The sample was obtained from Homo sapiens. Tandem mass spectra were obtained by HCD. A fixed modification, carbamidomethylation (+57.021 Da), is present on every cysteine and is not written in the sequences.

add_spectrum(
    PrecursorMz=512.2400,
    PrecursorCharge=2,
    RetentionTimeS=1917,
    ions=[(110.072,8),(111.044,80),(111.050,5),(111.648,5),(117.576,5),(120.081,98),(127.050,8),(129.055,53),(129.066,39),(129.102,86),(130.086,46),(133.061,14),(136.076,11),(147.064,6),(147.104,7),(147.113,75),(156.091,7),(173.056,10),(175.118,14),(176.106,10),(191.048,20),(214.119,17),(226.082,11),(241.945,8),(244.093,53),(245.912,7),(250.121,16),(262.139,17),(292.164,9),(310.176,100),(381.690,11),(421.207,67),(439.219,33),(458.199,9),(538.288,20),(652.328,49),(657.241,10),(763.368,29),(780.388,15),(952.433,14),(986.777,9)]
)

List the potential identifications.
AGDQNVEYK (prob. 99%)

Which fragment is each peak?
[(129.066, "b2"), (129.102, "y1-H2O"), (130.086, "y1-NH3"), (136.076, "imm Y"), (147.113, "y1"), (173.056, "internal GD"), (214.119, "internal NV"), (226.082, "b3-H2O"), (244.093, "b3"), (292.164, "y2-H2O"), (310.176, "y2"), (381.690, "y6-H2O(2+)"), (421.207, "y3-H2O"), (439.219, "y3"), (538.288, "y4"), (652.328, "y5"), (763.368, "y6-NH3"), (780.388, "y6"), (952.433, "y8")]

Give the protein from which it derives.
Four and a half LIM domains protein 1 (FHL1, Q13642), residues 110 to 118.

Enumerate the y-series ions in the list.
y1, y2, y3, y4, y5, y6 and y8.